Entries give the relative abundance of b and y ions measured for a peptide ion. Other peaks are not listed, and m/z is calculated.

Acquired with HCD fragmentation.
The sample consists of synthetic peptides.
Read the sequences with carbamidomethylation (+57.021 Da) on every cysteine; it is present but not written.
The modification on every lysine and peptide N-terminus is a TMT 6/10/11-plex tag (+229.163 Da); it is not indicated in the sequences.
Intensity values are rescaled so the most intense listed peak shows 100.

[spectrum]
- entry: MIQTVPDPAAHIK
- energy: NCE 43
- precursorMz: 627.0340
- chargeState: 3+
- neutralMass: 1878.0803
#|Ion m/z|INTENSITY|label
1|313.713|39|y(3)²⁺
2|349.232|10|y(4)²⁺
3|361.211|45|b(1)
4|376.276|100|y(1)
5|384.750|7|y(5)²⁺
6|433.276|21|y(6)²⁺
7|474.295|42|b(2)
8|489.360|85|y(2)
9|490.790|1|y(7)²⁺
10|539.316|2|y(8)²⁺
11|602.353|48|b(3)
12|626.419|28|y(3)
13|697.456|14|y(4)
14|703.401|50|b(4)
15|768.493|5|y(5)
16|802.469|20|b(5)
17|865.546|12|y(6)
18|980.573|1|y(7)
19|1014.549|10|b(7)
20|1077.625|2|y(8)

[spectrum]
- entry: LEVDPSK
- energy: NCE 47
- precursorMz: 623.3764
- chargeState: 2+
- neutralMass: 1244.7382
#|Ion m/z|INTENSITY|label
1|343.254|53|b(1)
2|376.276|47|y(1)
3|463.308|23|y(2)
4|472.297|86|b(2)
5|560.361|100|y(3)
6|571.365|11|b(3)
7|675.387|6|y(4)
8|686.392|43|b(4)
9|774.456|1|y(5)
10|903.498|1|y(6)

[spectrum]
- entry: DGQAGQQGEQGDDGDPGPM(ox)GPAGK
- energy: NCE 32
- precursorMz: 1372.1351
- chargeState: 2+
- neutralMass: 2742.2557
#|Ion m/z|INTENSITY|label
1|345.197|21|b(1)
2|376.276|7|y(1)
3|402.219|2|b(2)
4|433.297|14|y(2)
5|530.277|9|b(3)
6|601.314|7|b(4)
7|658.409|20|y(5)
8|786.394|14|b(6)
9|902.497|12|y(7)
10|914.453|14|b(7)
11|959.518|3|y(8)
12|971.474|4|b(8)
13|1056.571|100|y(9)
14|1100.517|11|b(9)
15|1200.040|1|y(23)²⁺
16|1228.619|23|y(11)
17|1285.597|2|b(11)
18|1343.646|4|y(12)
19|1400.624|11|b(12)
20|1515.651|18|b(13)
21|1572.672|1|b(14)
22|1687.699|29|b(15)
23|1829.817|1|y(17)

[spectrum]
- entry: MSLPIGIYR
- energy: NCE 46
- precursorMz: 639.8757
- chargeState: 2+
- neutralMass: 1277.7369
#|Ion m/z|INTENSITY|label
1|175.119|64|y(1)
2|338.182|14|y(2)
3|361.211|35|b(1)
4|448.243|79|b(2)
5|451.266|5|y(3)
6|508.288|10|y(4)
7|561.327|100|b(3)
8|658.380|13|b(4)
9|718.425|19|y(6)
10|771.464|9|b(5)
11|828.485|22|b(6)
12|831.509|4|y(7)
13|918.541|9|y(8)

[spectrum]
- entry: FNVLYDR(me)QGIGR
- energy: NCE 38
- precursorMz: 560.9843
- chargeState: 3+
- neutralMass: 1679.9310
#|Ion m/z|INTENSITY|label
1|175.119|44|y(1)
2|232.140|12|y(2)
3|345.224|4|y(3)
4|350.714|100|y(6)²⁺
5|377.239|21|b(1)
6|402.246|31|y(4)
7|408.228|7|y(7)²⁺
8|489.759|3|y(8)²⁺
9|491.282|68|b(2)
10|530.305|30|y(5)
11|546.301|9|y(9)²⁺
12|576.324|7|b(7)²⁺
13|590.350|79|b(3)
14|595.836|4|y(10)²⁺
15|652.857|12|y(11)²⁺
16|668.864|10|b(9)²⁺
17|700.421|5|y(6)
18|703.434|32|b(4)
19|753.917|15|b(11)²⁺
20|866.497|4|b(5)
21|981.524|15|b(6)

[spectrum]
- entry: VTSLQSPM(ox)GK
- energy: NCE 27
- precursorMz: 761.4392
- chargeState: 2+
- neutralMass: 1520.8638
#|Ion m/z|INTENSITY|label
1|329.239|100|b(1)
2|376.276|28|y(1)
3|430.286|32|b(2)
4|433.297|23|y(2)
5|517.318|30|b(3)
6|630.402|48|b(4)
7|677.385|70|y(4)
8|758.461|77|b(5)
9|764.417|56|y(5)
10|845.493|63|b(6)
11|892.476|22|y(6)
12|1005.560|7|y(7)
13|1089.581|5|b(8)
14|1092.592|13|y(8)
15|1193.640|22|y(9)

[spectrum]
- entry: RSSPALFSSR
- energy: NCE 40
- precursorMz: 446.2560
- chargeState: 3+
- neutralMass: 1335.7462
#|Ion m/z|INTENSITY|label
1|175.119|89|y(1)
2|193.639|28|b(1)²⁺
3|237.155|11|b(2)²⁺
4|248.629|2|y(4)²⁺
5|262.151|13|y(2)
6|280.671|14|b(3)²⁺
7|329.198|11|b(4)²⁺
8|349.183|52|y(3)
9|364.716|60|b(5)²⁺
10|386.271|9|b(1)
11|389.216|3|y(7)²⁺
12|421.258|40|b(6)²⁺
13|494.793|12|b(7)²⁺
14|496.251|100|y(4)
15|538.309|6|b(8)²⁺
16|560.335|6|b(3)
17|581.825|4|b(9)²⁺
18|609.336|55|y(5)
19|657.388|8|b(4)
20|680.373|36|y(6)
21|728.425|33|b(5)
22|777.425|29|y(7)
23|841.509|19|b(6)
24|864.457|7|y(8)
25|951.489|11|y(9)

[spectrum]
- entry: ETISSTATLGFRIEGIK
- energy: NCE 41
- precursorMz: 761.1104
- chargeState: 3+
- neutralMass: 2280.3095
#|Ion m/z|INTENSITY|label
1|359.213|87|b(1)
2|376.276|100|y(1)
3|460.260|75|b(2)
4|489.360|17|y(2)
5|546.381|73|y(3)
6|573.345|44|b(3)
7|574.853|13|y(8)²⁺
8|660.377|33|b(4)
9|675.424|48|y(4)
10|717.438|12|y(11)²⁺
11|747.409|40|b(5)
12|788.508|37|y(5)
13|811.477|10|y(13)²⁺
14|848.456|27|b(6)
15|854.993|42|y(14)²⁺
16|868.475|19|b(14)²⁺
17|911.535|17|y(15)²⁺
18|919.493|25|b(7)
19|962.059|33|y(16)²⁺
20|1020.541|23|b(8)

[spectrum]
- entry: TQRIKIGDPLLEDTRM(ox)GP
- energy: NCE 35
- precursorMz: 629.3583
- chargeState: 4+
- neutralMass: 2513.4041
#|Ion m/z|INTENSITY|label
1|457.622|100|b(8)³⁺
2|489.973|5|b(9)³⁺
3|527.668|10|b(10)³⁺
4|565.362|7|b(11)³⁺
5|577.276|5|y(5)
6|608.377|5|b(12)³⁺
7|646.719|6|b(13)³⁺
8|685.930|6|b(8)²⁺
9|692.303|2|y(6)
10|734.456|1|b(9)²⁺
11|790.998|3|b(10)²⁺
12|821.346|3|y(7)
13|934.430|2|y(8)
14|1144.567|4|y(10)

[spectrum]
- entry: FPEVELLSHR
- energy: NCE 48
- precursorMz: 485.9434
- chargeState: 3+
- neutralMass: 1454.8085
#|Ion m/z|INTENSITY|label
1|156.593|2|y(2)²⁺
2|175.119|42|y(1)
3|200.109|1|y(3)²⁺
4|312.178|8|y(2)
5|377.239|100|b(1)
6|399.210|27|y(3)
7|474.291|7|b(2)
8|512.294|15|y(4)
9|603.334|53|b(3)
10|625.378|9|y(5)
11|702.402|9|b(4)
12|754.421|4|y(6)
13|831.445|6|b(5)

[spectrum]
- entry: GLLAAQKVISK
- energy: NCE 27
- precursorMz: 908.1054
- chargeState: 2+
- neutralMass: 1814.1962
#|Ion m/z|INTENSITY|label
1|287.192|12|b(1)
2|376.276|45|y(1)
3|400.276|47|b(2)
4|463.308|100|y(2)
5|513.360|53|b(3)
6|570.879|12|b(7)²⁺
7|576.392|47|y(3)
8|580.892|15|y(6)²⁺
9|584.397|53|b(4)
10|616.411|19|y(7)²⁺
11|620.413|31|b(8)²⁺
12|651.929|20|y(8)²⁺
13|655.434|39|b(5)
14|675.460|38|y(4)
15|676.955|50|b(9)²⁺
16|708.471|22|y(9)²⁺
17|720.471|27|b(10)²⁺
18|765.013|14|y(10)²⁺
19|783.493|27|b(6)
20|1032.718|28|y(5)
21|1140.750|18|b(7)
22|1160.777|25|y(6)
23|1231.814|28|y(7)
24|1239.819|26|b(8)
25|1302.851|38|y(8)
26|1352.903|35|b(9)
27|1415.935|10|y(9)
28|1439.935|16|b(10)

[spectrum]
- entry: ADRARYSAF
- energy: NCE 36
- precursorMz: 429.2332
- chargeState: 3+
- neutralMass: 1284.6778
#|Ion m/z|INTENSITY|label
1|166.086|100|y(1)
2|237.123|12|y(2)
3|286.671|16|b(3)²⁺
4|301.207|11|b(1)
5|322.190|4|b(4)²⁺
6|400.240|10|b(5)²⁺
7|416.234|50|b(2)
8|435.733|32|y(7)²⁺
9|481.772|7|b(6)²⁺
10|493.246|7|y(8)²⁺
11|525.288|13|b(7)²⁺
12|560.807|4|b(8)²⁺
13|572.335|1|b(3)
14|643.320|3|y(5)
15|714.357|13|y(6)

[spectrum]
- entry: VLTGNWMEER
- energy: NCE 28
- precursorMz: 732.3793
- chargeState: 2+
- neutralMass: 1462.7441
#|Ion m/z|INTENSITY|label
1|175.119|63|y(1)
2|304.162|100|y(2)
3|329.239|89|b(1)
4|433.204|4|y(3)
5|442.323|41|b(2)
6|543.370|19|b(3)
7|564.245|4|y(4)
8|600.392|6|b(4)
9|714.435|29|b(5)
10|750.324|5|y(5)
11|864.367|3|y(6)
12|900.514|18|b(6)
13|921.388|13|y(7)
14|1022.436|21|y(8)
15|1031.555|13|b(7)
16|1135.520|40|y(9)
17|1160.597|33|b(8)
18|1289.640|16|b(9)